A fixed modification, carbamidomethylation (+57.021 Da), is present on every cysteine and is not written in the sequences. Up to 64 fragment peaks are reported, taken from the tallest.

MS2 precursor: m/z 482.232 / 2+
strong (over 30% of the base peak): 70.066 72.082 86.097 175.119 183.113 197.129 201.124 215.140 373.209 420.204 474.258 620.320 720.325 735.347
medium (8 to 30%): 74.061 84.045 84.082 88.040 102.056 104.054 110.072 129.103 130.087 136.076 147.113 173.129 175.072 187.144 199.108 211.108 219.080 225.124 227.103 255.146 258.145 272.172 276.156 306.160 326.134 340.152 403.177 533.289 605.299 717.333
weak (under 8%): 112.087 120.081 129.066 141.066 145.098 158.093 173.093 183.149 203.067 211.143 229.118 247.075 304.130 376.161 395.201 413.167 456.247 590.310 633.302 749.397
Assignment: EVDSINMR
How sure: high, 99%
Runners-up: n/a
PTMs: none; Chemical formula: C38H66N12O15S; Source protein: UDP-glucose 6-dehydrogenase (ywqF2, A0ABY3Z6M9); Residues: 297-304; Stretches of unproven order: E1-V2
What each peak is: imm V = 72.082, imm E-H2O = 84.045, imm L/I = 86.097, imm D = 88.040, a1 = 102.056, imm M = 104.054, imm R-NH3 = 112.087, y1-NH3 = 158.093, y1 = 175.119, a2 = 201.124, b2-H2O = 211.108, b2 = 229.118, y2 = 306.160, b3-H2O = 326.134, y3-NH3 = 403.177, b4-H2O = 413.167, y3 = 420.204, y4 = 533.289, y5 = 620.320, y6-H2O = 717.333, y6 = 735.347

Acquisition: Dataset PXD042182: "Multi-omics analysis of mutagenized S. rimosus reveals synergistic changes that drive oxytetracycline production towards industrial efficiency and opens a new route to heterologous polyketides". Origin (species): Streptomyces rimosus subsp. rimosus. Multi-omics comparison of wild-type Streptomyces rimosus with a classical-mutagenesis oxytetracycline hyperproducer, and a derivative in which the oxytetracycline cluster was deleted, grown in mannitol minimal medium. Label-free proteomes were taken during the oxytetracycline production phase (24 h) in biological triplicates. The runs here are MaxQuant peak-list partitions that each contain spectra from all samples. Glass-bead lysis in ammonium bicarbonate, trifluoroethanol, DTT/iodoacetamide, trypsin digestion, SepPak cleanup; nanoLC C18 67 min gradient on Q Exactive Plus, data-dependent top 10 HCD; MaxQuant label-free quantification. The sample: material: cells. The protease used was trypsin. Note that fragments of known charge are reported as if singly charged.